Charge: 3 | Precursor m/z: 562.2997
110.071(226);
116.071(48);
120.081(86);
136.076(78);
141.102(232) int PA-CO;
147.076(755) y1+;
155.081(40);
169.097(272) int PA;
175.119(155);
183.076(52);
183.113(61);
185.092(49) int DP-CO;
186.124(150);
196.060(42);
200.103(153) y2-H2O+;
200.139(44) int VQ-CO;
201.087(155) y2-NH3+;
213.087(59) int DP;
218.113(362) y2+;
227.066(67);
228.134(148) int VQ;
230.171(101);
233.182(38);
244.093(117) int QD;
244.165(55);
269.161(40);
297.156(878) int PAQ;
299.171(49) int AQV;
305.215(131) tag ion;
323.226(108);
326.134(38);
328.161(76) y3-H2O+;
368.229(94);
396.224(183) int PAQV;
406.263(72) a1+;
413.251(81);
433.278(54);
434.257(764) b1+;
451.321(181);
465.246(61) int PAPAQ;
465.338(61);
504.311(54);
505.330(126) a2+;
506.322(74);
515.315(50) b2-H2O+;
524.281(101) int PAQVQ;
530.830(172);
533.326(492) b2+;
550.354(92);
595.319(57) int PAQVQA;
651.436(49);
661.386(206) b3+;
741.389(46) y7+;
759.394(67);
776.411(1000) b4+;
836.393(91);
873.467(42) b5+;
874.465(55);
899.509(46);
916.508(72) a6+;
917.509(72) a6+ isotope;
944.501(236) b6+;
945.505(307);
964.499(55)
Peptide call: [+304.2071]-EVQDPAPAQVQAQ (prob. 99%)
Modifications: a TMTpro tag on the N-terminus | Theoretical neutral mass: 1683.8753 Da | Precursor mass error: +1.2 ppm | Backbone bonds with an ion: 8 of 12 | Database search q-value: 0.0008 | Protein: Isoform 4 of Large ribosomal subunit protein mL43 (MRPL43, Q8N983-4) | Location: 147-159 | Organism: Homo sapiens

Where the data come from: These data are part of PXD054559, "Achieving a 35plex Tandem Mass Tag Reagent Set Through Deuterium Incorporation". organism=Homo sapiens. Sample conditions: material: cells. Digestion was done with trypsin. The data were collected using HCD fragmentation.